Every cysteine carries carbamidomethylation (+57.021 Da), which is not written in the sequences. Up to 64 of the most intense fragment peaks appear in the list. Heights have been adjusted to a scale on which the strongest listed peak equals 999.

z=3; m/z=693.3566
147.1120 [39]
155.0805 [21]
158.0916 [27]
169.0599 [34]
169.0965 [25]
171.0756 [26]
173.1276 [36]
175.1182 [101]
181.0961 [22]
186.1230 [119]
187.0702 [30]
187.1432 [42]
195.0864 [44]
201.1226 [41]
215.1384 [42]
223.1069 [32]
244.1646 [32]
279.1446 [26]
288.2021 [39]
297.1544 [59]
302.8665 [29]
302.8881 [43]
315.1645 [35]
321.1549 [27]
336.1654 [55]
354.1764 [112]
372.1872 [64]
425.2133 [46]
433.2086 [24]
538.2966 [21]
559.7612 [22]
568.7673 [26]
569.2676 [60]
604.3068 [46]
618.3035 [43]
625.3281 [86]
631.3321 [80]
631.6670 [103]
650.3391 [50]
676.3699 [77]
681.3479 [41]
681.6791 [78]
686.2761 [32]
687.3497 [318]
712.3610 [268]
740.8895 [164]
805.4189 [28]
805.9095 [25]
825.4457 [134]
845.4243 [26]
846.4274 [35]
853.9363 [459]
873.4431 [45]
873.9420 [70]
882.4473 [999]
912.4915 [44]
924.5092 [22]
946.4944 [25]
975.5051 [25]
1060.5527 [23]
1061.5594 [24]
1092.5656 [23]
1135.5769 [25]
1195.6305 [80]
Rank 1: EGKGPEERPSSVLSSLSYR (confidence 99%)
Modified residues: none
Elemental formula: C88H144N26O32
Calculated mass: 2077.0440 Da
Cleavages seen: 14 of 18
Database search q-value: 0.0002
Taxon: Mus musculus
Order not shown by the fragments: P5-E6, P9-S11, S17-Y18
Explained peaks: 155.08 = int GP, 158.09 = y1-17, 169.06 = b2-18, 173.13 = int LS-28, 175.12 = y1, 186.12 = int GK, 187.07 = b2, 201.12 = int LS, 297.15 = b3-18, 315.16 = b3, 321.15 = y2-17, 354.18 = b4-18, 372.19 = b4, 425.21 = y3, 433.21 = b8-18(2+), 538.30 = y4, 568.77 = b11-18(2+), 618.30 = b12-18(2+), 625.33 = y5, 631.33 = y17(3+), 631.67 = y17(3+)+i, 650.34 = y18(3+), 676.37 = y12(2+), 687.35 = precursor-18(3+), 712.36 = y6, 740.89 = y13(2+), 825.45 = y7, 845.42 = y15-17(2+), 853.94 = y15(2+), 873.44 = y16-18(2+), 873.94 = y16-17(2+), 882.45 = y16(2+), 924.51 = y8, 946.49 = y17(2+), 1195.63 = y11

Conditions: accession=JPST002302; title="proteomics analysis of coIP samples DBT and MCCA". Taxon: Mus musculus. Recorded for this sample: genotype: wild type; treatment: anti-MCCA antibody pull-down. Digestion was done with trypsin. Instrument: Q Exactive (fragmentation by HCD).